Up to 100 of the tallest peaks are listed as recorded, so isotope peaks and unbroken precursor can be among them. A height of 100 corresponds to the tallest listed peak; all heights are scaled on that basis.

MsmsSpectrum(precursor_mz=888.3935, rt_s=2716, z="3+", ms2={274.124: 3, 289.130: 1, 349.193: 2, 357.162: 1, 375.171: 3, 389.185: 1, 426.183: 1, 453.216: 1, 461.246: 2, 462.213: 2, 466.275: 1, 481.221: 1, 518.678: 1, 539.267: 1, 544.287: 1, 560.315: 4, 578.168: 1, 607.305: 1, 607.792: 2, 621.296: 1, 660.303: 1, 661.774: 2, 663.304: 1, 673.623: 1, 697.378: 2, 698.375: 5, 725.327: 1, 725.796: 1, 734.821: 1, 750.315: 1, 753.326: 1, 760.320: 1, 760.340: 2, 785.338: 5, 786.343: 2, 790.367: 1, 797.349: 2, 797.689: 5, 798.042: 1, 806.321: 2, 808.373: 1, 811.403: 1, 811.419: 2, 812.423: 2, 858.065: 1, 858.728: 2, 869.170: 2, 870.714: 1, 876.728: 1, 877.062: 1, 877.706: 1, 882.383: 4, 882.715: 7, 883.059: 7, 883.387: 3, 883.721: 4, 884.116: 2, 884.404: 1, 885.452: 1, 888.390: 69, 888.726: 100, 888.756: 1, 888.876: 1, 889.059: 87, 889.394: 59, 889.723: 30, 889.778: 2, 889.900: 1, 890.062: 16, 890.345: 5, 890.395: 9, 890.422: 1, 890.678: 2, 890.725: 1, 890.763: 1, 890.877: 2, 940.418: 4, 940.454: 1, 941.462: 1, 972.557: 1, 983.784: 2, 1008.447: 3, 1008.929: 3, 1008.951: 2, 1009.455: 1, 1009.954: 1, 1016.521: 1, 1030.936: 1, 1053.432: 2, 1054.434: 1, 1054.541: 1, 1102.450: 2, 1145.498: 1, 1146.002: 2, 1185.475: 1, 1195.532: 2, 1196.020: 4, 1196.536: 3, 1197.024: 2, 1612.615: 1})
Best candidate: C(cam)LTC(cam)LHTFC(cam)EQC(cam)IENHVSAQR
Chance of being right: 0.99
Modifications: carbamidomethylation on C1, carbamidomethylation on C4, carbamidomethylation on C9 and carbamidomethylation on C12
Molecular formula: C108H171N35O36S4
Mass error: +2.9 ppm
Intensity explained: 68%
Bonds covered: 12 of 20
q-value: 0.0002
Precursor neutral mass: 2662.159 Da
Peak identities: b2 (274.124) | y6 2+ (349.193) | b3-H2O (357.162) | b3 (375.171) | y4 (461.246) | y8-NH3 2+ (462.213) | y5 (560.315) | internal C(cam)EQC(cam) (578.168) | b10 2+ (661.774) | y6 (697.378) | b11 2+ (725.796) | b6 (785.338) | b6 13C (786.343) | y7 (811.419) | y7 13C (812.423) | p-H2O 3+ (882.383) | p-NH3 3+ (882.715) | p 3+ (888.390) | p 3+ 13C (888.726) | p 3+ 13C2 (889.059) | p 3+ 13C3 (889.394) | y8 (940.454) | y8 13C (941.462) | y16 2+ (1008.447) | y16 2+ 13C (1008.951) | y16 2+ 13C2 (1009.455) | y16 2+ 13C3 (1009.954) | b18 2+ (1145.498) | b18 2+ 13C (1146.002) | y19 2+ (1195.532) | y10-NH3 (1196.536)

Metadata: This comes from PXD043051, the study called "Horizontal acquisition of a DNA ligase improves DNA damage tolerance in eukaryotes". The analysed material came from Adineta vaga. Experimental condition: material: whole animal soluble protein extract. The digestion used trypsin. What were the spectra measured on? timsTOF Pro.